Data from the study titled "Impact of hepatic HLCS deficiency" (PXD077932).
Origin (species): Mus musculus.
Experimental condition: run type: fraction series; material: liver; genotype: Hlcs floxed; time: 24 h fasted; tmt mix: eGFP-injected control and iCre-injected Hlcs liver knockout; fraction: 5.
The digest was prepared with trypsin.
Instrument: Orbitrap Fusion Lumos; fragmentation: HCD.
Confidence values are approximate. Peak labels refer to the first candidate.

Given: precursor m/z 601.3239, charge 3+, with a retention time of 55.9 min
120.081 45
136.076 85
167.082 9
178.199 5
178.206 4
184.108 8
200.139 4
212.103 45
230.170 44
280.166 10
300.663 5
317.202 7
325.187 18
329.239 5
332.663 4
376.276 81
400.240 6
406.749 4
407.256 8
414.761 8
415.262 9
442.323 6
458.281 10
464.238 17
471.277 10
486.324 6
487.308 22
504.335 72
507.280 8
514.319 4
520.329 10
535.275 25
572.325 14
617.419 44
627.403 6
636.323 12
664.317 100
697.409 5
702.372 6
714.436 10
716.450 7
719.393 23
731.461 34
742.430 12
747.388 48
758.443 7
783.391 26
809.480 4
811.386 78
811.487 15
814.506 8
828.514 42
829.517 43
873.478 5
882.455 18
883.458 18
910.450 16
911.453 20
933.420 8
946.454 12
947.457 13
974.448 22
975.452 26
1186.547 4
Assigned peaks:
m/z 376.276: y1 +K(+229.16)
m/z 504.335: y2 +Q
m/z 617.419: y3 +L
m/z 731.461: y4 +N
m/z 828.514: y5 +P
m/z 414.761: y5^2
m/z 317.202: b1 +(+229.16)-S
m/z 464.238: b2 +M(+15.99)
m/z 535.275: b3 +A
m/z 664.317: b4 +E
m/z 811.386: b5 +F
m/z 974.448: b6 +Y
m/z 486.324: y2-18
m/z 487.308: y2-17
m/z 714.436: y4-17
m/z 811.487: y5-17
m/z 400.240: b2-64
m/z 471.277: b3-64
m/z 747.388: b5-64
m/z 910.450: b6-64
m/z 507.280: a3
m/z 636.323: a4
m/z 783.391: a5
m/z 946.454: a6
m/z 184.108: internal PN-28
m/z 212.103: internal PN
m/z 325.187: internal PNL
m/z 120.081: immonium F
m/z 136.076: immonium Y
m/z 230.170: tag ion
m/z 829.517: y5 isotope
m/z 947.457: a6 isotope
m/z 975.452: b6 isotope
What it could be:
1. (+229.16)-SM(+15.99)AEFYPNLQK(+229.16) (99%)
Modifications: a TMT 6/10/11-plex tag on the N-terminus, oxidation on M2 and a TMT 6/10/11-plex tag on K11
Matched intensity: 80%
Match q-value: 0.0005
Order not fixed by the main ion series: none